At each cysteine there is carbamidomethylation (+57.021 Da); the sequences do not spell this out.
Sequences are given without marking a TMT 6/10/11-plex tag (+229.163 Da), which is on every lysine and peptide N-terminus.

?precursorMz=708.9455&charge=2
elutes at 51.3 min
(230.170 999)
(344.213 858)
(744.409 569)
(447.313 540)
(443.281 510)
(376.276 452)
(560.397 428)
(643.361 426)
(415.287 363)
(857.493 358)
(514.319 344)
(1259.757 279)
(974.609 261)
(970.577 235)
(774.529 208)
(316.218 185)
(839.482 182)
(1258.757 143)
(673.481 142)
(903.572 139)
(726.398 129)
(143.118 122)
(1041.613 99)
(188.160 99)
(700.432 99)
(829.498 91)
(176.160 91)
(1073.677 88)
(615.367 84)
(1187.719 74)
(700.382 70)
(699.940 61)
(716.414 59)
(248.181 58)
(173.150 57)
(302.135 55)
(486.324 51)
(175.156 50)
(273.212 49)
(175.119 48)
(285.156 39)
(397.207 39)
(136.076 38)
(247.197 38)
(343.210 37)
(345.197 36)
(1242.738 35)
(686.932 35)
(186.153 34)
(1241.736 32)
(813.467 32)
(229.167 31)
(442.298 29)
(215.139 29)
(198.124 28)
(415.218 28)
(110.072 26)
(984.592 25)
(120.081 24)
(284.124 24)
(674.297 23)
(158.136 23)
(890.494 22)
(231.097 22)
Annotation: 376.276 (y1), 447.313 (y2), 560.397 (y3), 673.481 (y4), 774.529 (y5), 903.572 (y6), 974.609 (y7), 1073.677 (y8), 344.213 (b1), 443.281 (b2), 514.319 (b3), 643.361 (b4), 744.409 (b5), 857.493 (b6), 970.577 (b7), 1041.613 (b8), 726.398 (b5-18), 839.482 (b6-18), 316.218 (a1), 415.287 (a2), 486.324 (a3), 615.367 (a4), 716.414 (a5), 829.498 (a6), 699.940 (precursor-18^2+), 700.432 (precursor-17^2+), 215.139 (int(TI)), 231.097 (int(ET)), 284.124 (int(AET-18)), 302.135 (int(AET)), 415.218 (int(AETI)), 230.170 (intact tag)
Sequence: NVAETIIAK (confidence 99%)
Chemical formula: C58[13C]8H115N13[15N]2O18
Theoretical neutral mass: 1415.8754 Da
Precursor error: +0.8 ppm
Backbone bonds with an ion: 8 of 8
Protein's organism: Synechococcus elongatus
Precursor neutral mass: 1415.876 Da
Order taken from the database: none

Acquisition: Species sampled: Synechococcus elongatus PCC 7942 = FACHB-805. Peptides were produced with trypsin as the protease. MS used: Q Exactive HF.